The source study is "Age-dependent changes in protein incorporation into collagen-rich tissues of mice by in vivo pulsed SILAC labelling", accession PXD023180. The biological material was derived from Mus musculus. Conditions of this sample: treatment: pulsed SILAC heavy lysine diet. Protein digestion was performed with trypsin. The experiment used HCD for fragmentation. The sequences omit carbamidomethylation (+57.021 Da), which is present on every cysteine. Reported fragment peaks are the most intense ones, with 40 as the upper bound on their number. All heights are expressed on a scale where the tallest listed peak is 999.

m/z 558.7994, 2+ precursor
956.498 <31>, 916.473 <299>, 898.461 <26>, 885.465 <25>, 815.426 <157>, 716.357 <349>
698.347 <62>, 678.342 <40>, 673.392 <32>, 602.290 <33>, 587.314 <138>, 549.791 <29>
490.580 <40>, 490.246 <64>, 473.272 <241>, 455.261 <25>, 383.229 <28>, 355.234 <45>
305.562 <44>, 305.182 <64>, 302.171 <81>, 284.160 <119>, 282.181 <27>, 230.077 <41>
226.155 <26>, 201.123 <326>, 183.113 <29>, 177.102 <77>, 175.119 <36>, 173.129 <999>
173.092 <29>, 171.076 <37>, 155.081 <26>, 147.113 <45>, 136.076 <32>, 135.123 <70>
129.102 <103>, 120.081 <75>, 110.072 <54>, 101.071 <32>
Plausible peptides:
1. SLTVENPAGTK (99%)
Monoisotopic mass: 1115.5823 Da
Matched intensity: 77%
From protein: Titin (Ttn, A2ASS6)
Precursor neutral mass: 1115.584 Da
Cleavage: one end was not made by the enzyme
Peak annotations:
956.498 <31> <unassigned>, 916.473 <299> <y9>, 898.461 <26> <y9-18>, 885.465 <25> <unassigned>, 815.426 <157> <y8>, 716.357 <349> <y7>
698.347 <62> <y7-18>, 678.342 <40> <unassigned>, 673.392 <32> <unassigned>, 602.290 <33> <unassigned>, 587.314 <138> <y6>, 549.791 <29> <p-18^2>
490.580 <40> <unassigned>, 490.246 <64> <unassigned>, 473.272 <241> <y5>, 455.261 <25> <y5-18>, 383.229 <28> <b4-18>, 355.234 <45> <unassigned>
305.562 <44> <unassigned>, 305.182 <64> <y3>, 302.171 <81> <b3>, 284.160 <119> <b3-18>, 282.181 <27> <unassigned>, 230.077 <41> <unassigned>
226.155 <26> <unassigned>, 201.123 <326> <b2>, 183.113 <29> <b2-18>, 177.102 <77> <unassigned>, 175.119 <36> <unassigned>, 173.129 <999> <a2>
173.092 <29> <unassigned>, 171.076 <37> <unassigned>, 155.081 <26> <unassigned>, 147.113 <45> <y1>, 136.076 <32> <unassigned>, 135.123 <70> <unassigned>
129.102 <103> <y1-18>, 120.081 <75> <unassigned>, 110.072 <54> <unassigned>, 101.071 <32> <unassigned>